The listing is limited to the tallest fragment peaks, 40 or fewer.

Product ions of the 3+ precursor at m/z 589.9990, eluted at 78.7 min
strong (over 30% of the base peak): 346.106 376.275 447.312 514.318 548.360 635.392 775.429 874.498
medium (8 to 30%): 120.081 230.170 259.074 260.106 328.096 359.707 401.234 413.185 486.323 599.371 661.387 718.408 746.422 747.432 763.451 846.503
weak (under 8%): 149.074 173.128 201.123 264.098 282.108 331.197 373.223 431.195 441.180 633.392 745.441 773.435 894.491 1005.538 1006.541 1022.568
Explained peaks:
- 376.28: y1
- 447.31: y2
- 548.36: y3
- 635.39: y4
- 763.45: y5
- 894.49: y6
- 401.23: b3
- 514.32: b4
- 661.39: b5
- 718.41: b6
- 775.43: b7
- 874.50: b8
- 1005.54: b9
- 745.44: y5-H2O
- 746.42: y5-NH3
- 373.22: y5-H2O(2+)
- 486.32: a4
- 633.39: a5
- 747.43: a7
- 846.50: a8
- 260.11: int(MQ)
- 120.08: imm. F
- 230.17: cleaved tag
- 1006.54: b9 13C
First choice: (+229.16)-GGGLFGGVMQSTAK(+229.16) (0.99)
Mods: a TMT 6/10/11-plex tag on the N-terminus and a TMT 6/10/11-plex tag on K14
Calculated monoisotopic mass: 1766.9755 Da
Precursor mass error: -0.2 ppm
Explained intensity: 76%
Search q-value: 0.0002
Protein match: AFG3 like matrix AAA peptidase subunit 2, isoform A (Afg3l2, Q8T4G5)
Taxon: Drosophila melanogaster
Measured neutral mass: 1766.975 Da
Order not shown by the fragments: G1-G3

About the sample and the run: Species sampled: Drosophila melanogaster. Sample conditions: run type: fraction series; strain: w1118; material: thorax (skeletal muscle), male; mixed conditions: age 1 week and 8 weeks; fraction: 10. Protein digestion was performed with trypsin. Precursors were fragmented using HCD; instrument: Orbitrap Fusion.